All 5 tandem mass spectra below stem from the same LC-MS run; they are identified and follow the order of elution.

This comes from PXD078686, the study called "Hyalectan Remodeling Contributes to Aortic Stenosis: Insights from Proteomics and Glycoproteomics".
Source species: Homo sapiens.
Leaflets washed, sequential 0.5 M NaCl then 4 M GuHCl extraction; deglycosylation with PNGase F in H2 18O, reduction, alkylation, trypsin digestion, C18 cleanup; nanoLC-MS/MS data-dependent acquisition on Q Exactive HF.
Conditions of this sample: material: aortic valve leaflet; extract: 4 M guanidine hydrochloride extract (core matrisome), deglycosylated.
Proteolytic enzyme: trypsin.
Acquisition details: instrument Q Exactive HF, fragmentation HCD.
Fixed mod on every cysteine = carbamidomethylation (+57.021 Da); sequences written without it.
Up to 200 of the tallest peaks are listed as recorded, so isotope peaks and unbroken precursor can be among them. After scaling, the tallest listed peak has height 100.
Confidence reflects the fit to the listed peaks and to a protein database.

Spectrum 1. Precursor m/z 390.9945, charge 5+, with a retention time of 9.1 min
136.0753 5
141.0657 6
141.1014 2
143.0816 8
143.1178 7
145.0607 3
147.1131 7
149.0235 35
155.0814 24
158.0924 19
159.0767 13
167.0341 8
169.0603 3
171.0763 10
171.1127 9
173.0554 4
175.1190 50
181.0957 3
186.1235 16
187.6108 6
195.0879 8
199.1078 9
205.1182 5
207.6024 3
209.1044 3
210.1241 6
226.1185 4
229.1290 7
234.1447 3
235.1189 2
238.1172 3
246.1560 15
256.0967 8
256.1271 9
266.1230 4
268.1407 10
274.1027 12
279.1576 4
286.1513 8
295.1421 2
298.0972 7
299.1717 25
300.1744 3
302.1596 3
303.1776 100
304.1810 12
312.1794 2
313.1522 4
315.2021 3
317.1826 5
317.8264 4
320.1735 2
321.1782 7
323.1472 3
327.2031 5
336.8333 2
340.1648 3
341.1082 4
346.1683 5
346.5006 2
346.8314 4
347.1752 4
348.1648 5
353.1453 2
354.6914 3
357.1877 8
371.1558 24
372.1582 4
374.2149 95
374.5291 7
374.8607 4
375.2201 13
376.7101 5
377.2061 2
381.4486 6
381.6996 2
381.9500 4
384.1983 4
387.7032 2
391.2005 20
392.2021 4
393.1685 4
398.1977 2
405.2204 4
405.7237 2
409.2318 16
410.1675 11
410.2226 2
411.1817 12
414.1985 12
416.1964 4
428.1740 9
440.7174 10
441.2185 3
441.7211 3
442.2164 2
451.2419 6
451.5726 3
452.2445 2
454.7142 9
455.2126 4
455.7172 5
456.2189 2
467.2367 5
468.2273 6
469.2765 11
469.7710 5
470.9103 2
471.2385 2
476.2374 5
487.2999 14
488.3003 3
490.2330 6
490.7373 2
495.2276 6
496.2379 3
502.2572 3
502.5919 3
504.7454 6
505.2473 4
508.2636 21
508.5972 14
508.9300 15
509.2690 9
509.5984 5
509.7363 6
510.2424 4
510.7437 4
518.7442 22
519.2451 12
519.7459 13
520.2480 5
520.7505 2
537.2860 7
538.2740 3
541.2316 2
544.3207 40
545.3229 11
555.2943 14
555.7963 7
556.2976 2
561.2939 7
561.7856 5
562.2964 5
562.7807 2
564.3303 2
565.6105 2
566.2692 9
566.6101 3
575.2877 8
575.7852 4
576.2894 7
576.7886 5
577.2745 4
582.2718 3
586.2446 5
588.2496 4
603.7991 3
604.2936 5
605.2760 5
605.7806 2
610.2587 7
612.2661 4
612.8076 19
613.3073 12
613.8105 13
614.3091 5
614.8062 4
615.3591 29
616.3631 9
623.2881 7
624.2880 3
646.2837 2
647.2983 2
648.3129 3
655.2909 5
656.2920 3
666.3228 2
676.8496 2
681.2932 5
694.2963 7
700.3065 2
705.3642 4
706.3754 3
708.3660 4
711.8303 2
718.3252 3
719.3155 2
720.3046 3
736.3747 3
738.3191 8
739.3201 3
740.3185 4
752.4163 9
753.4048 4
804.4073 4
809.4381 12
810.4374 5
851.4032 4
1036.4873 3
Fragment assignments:
175.12 y1 +R
303.18 y2 +Q
374.21 y3 +A
187.61 y3^2+
487.30 y4 +L
544.32 y5 +G
508.26 y10^2+
158.09 y1-NH3
286.15 y2-NH3
357.19 y3-NH3
226.12 b3-H2O
295.14 internal QPS-H2O
299.17 internal AGGL
313.15 internal QPS
300.17 internal AGGL isotope
304.18 y2 isotope
375.22 y3 isotope
488.30 y4 isotope
545.32 y5 isotope
Candidates:
- VGSAQPSPPDDLDAGGLAQR: very likely
Modifications: none
Theoretical neutral mass: 1949.9443 Da
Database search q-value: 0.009
Taxon: Homo sapiens
Residues the ladder does not order: V1-D10, D11-G15

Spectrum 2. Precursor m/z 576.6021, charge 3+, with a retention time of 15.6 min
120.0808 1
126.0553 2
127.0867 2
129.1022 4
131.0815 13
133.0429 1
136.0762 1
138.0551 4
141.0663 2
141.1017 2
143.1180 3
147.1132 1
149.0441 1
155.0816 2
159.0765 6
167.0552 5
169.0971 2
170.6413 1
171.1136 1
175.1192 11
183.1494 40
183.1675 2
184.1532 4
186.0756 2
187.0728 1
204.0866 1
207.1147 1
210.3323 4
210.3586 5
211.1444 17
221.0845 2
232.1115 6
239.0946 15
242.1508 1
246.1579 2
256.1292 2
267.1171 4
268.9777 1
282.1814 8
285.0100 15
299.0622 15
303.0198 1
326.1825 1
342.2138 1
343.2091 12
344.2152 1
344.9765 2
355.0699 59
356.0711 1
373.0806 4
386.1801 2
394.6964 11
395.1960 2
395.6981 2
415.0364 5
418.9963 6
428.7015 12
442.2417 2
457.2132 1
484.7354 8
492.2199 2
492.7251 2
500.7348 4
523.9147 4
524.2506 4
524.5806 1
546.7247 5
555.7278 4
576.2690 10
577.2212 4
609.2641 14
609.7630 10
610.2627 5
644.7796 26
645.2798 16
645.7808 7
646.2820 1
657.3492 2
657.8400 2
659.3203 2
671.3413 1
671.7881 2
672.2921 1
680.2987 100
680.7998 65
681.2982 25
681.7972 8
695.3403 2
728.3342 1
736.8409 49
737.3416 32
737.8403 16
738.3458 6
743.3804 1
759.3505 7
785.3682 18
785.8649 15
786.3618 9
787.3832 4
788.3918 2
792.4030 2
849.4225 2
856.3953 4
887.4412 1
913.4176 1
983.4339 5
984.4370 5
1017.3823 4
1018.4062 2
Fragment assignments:
175.12 y1 +R
246.16 y2 +A
343.21 y3 +P
394.70 y6^2+ +RCE
500.73 y8^2+ +PD
609.26 y10^2+ +GC
644.78 y11^2+ +A
680.30 y12^2+ +A
736.84 y13^2+ +L
785.37 y14^2+ +P
523.91 y14^3+
159.08 b2 +SA
256.13 b3 +P
728.33 b8
326.18 y3-NH3
386.18 y6-NH3^2+
983.43 y8-NH3
492.22 y8-NH3^2+
671.79 y12-NH3^2+
141.07 b2-H2O
131.08 a2
141.10 internal AP-CO
169.10 internal AP
183.15 internal PL-CO
211.14 internal PL
282.18 internal APL
133.04 immonium C(cam)
184.15 internal PL-CO isotope
344.22 y3 isotope
395.20 y6^2+ isotope
395.70 y6^2+ 2nd isotope
492.73 y8-NH3^2+ isotope
524.25 y14^3+ isotope
524.58 y14^3+ 2nd isotope
609.76 y10^2+ isotope
610.26 y10^2+ 2nd isotope
645.28 y11^2+ isotope
645.78 y11^2+ 2nd isotope
646.28 y11^2+ 3rd isotope
672.29 y12-NH3^2+ isotope
680.80 y12^2+ isotope
681.30 y12^2+ 2nd isotope
681.80 y12^2+ 3rd isotope
737.34 y13^2+ isotope
737.84 y13^2+ 2nd isotope
738.35 y13^2+ 3rd isotope
785.86 y14^2+ isotope
786.36 y14^2+ 2nd isotope
984.44 y8-NH3 isotope
Candidates:
- SAPLAAGCPDRCEPAR: near certain
Modifications: only the fixed ones
Theoretical neutral mass: 1726.7879 Da
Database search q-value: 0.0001
Taxon: Homo sapiens
Residues the ladder does not order: S1-A2, G7-C8, P9-D10, R11-E13

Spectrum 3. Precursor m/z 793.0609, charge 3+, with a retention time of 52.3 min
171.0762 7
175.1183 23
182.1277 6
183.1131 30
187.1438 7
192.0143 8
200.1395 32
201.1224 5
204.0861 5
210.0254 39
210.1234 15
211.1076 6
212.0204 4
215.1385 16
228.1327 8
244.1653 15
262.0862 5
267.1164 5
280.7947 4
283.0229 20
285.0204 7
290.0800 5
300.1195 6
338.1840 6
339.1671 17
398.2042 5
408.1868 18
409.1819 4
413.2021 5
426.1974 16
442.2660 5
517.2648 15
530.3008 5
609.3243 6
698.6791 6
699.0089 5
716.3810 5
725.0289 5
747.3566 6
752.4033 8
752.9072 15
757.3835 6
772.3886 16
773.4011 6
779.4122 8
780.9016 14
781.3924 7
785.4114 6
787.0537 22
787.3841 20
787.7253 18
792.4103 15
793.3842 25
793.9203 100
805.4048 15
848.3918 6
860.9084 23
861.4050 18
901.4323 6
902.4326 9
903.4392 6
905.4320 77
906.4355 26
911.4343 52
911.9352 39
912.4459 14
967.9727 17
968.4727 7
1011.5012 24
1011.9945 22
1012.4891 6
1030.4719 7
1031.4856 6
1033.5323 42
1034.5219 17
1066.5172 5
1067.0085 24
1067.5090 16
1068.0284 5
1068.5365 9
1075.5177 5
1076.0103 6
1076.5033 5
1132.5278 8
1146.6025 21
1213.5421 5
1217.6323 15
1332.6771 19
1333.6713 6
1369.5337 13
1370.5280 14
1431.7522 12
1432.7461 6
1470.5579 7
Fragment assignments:
175.12 y1 +R
747.36 y6
848.39 y7 +T
905.43 y8 +G
1033.53 y9 +K
517.26 y9^2+
1146.60 y10 +L
1217.63 y11 +A
609.32 y11^2+
1332.68 y12 +D
1431.75 y13 +V
716.38 y13^2+
780.90 y14^2+ +E
860.91 y15^2+ +C
911.43 y16^2+ +T
967.97 y17^2+ +L
1011.50 y18^2+ +S
1075.52 y19^2+ +Q
228.13 b2 +QV
772.39 y14-NH3^2+
902.43 y16-H2O^2+
1066.52 y19-H2O^2+
1067.01 y19-NH3^2+
210.12 b2-H2O
211.11 b2-NH3
338.18 b3-H2O
339.17 b3-NH3
426.20 b4-NH3
1213.54 b11-H2O
200.14 a2
787.05 prec-H2O^3+
183.11 internal SL-H2O
187.14 internal LT-CO
201.12 internal SL
215.14 internal LT
262.09 internal TC
290.08 internal CE
787.38 prec-H2O^3+ isotope
787.73 prec-H2O^3+ 2nd isotope
861.41 y15^2+ isotope
906.44 y8 isotope
911.94 y16^2+ isotope
968.47 y17^2+ isotope
1011.99 y18^2+ isotope
1012.49 y18^2+ 2nd isotope
1067.51 y19-NH3^2+ isotope
1076.01 y19^2+ isotope
1076.50 y19^2+ 2nd isotope
1333.67 y12 isotope
1432.75 y13 isotope
Candidates:
- QVQSLTCEVDALKGTNESLER: near certain
Modifications: only the fixed ones
Theoretical neutral mass: 2376.1591 Da
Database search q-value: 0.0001
Taxon: Homo sapiens
Residues the ladder does not order: Q1-V2, N16-E20

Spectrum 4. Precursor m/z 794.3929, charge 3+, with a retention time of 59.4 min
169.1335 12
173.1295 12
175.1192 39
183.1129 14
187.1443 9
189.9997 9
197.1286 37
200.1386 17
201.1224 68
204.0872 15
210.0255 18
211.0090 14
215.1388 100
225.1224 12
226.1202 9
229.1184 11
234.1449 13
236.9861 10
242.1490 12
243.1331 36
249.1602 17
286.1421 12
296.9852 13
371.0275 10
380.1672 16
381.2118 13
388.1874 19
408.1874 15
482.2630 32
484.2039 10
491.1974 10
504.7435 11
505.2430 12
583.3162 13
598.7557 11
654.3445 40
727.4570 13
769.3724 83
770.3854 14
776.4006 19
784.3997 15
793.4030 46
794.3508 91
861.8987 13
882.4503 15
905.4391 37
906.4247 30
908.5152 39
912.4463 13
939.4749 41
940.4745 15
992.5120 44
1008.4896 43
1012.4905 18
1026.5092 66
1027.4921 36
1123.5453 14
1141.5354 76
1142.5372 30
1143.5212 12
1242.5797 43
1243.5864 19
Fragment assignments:
234.14 y2 +SK
381.21 y3 +F
482.26 y4 +T
583.32 y5 +T
654.34 y6 +A
769.37 y7 +D
882.45 y8 +L
939.47 y9 +G
1141.54 y11 +DS
1242.58 y12 +T
243.13 b2 +EL
784.40 b6
1026.51 b8 +NQ
225.12 b2-H2O
388.19 b3-H2O
1008.49 b8-H2O
504.74 b8-H2O^2+
505.24 b8-NH3^2+
215.14 a2
201.12 internal LD-CO
229.12 internal LD
242.15 internal LQ
380.17 internal QHN
940.47 y9 isotope
1142.54 y11 isotope
1243.59 y12 isotope
Candidates:
- ELYLQHNQLTDSGLDATTFSK: near certain
Modifications: none
Theoretical neutral mass: 2380.1547 Da
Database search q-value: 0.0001
Taxon: Homo sapiens
Residues the ladder does not order: E1-L2, Y3-H6, N7-Q8, D11-S12, S20-K21

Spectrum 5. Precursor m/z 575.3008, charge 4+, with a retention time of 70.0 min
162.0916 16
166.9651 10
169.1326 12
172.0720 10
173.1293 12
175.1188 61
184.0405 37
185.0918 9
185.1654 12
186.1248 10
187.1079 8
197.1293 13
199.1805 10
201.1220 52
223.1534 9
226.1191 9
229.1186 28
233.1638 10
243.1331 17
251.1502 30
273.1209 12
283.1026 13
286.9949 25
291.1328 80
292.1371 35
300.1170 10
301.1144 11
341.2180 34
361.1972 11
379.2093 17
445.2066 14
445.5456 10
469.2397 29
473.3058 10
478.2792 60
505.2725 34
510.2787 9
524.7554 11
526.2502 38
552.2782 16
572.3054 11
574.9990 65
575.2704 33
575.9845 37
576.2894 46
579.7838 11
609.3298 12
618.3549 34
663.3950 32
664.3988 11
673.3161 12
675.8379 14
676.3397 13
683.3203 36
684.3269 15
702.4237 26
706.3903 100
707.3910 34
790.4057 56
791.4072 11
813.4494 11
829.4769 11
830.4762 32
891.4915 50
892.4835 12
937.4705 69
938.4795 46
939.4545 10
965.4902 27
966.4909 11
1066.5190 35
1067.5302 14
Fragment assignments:
175.12 y1 +R
505.27 y4 +SKD
618.35 y5 +I
790.41 y7 +GD
937.47 y8 +F
469.24 y8^2+
1066.52 y9 +E
675.84 y12^2+ +GNL
251.15 b2 +HL
379.21 b3 +Q
478.28 b4 +V
706.39 b6 +LD
273.12 y2-NH3
524.76 y9-H2O^2+
361.20 b3-H2O
223.15 a2
172.07 internal GN
173.13 internal IS-CO
201.12 internal IS
229.12 internal LD
243.13 internal IE
283.10 internal EGN-H2O
301.11 internal EGN
341.22 internal LQV
676.34 y12^2+ isotope
707.39 b6 isotope
791.41 y7 isotope
938.48 y8 isotope
1067.53 y9 isotope
Candidates:
- HLQVLDIEGNLEFGDISKDR: near certain
Modifications: none
Theoretical neutral mass: 2297.1652 Da
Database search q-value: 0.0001
Taxon: Homo sapiens
Residues the ladder does not order: H1-L2, L5-D6, I7-E8, G9-L11, G14-D15, S17-D19